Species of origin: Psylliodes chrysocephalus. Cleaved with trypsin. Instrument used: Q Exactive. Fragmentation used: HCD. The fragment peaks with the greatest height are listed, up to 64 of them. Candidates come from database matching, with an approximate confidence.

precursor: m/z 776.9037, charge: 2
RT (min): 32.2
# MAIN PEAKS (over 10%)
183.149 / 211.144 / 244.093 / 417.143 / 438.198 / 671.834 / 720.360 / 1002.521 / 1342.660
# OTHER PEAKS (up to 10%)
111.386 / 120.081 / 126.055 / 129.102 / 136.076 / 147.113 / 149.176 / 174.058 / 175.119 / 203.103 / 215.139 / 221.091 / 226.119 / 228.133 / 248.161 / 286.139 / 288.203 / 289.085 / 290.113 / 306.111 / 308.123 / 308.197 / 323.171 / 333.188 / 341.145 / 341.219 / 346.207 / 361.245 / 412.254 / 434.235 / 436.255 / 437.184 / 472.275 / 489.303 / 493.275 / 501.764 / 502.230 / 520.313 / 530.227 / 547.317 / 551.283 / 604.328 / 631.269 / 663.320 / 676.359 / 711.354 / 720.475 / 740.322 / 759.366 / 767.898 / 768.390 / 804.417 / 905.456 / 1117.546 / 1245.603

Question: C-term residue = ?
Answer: Arginine, written R.

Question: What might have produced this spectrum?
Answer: LPPQDPTQEITGTR
Match confidence: 0.99

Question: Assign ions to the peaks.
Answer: {"175.119": "y1+", "333.188": "y3+", "434.235": "y4+", "547.317": "y5+", "676.359": "y6+", "804.417": "y7+", "1002.521": "y9+", "501.764": "y9++", "1117.546": "y10+", "1245.603": "y11+", "1342.660": "y12+", "671.834": "y12++", "720.360": "y13++", "211.144": "b2+", "308.197": "b3+", "436.255": "b4+", "551.283": "b5+", "663.320": "y12-NH3++", "711.354": "y13-H2O++", "183.149": "a2+", "767.898": "precursor-H2O++", "768.390": "precursor-NH3++", "215.139": "IT internal", "226.119": "PQ internal", "244.093": "QD internal", "323.171": "PPQ internal", "341.145": "PQD internal", "438.198": "PPQD internal"}

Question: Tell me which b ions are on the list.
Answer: b2, b3, b4 and b5.

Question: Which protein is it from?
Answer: Dihydrolipoyllysine-residue succinyltransferase component of 2-oxoglutarate dehydrogenase complex, mitochondrial (PSYICH_LOCUS15619, A0A9P0DBL7), residues 235 to 248.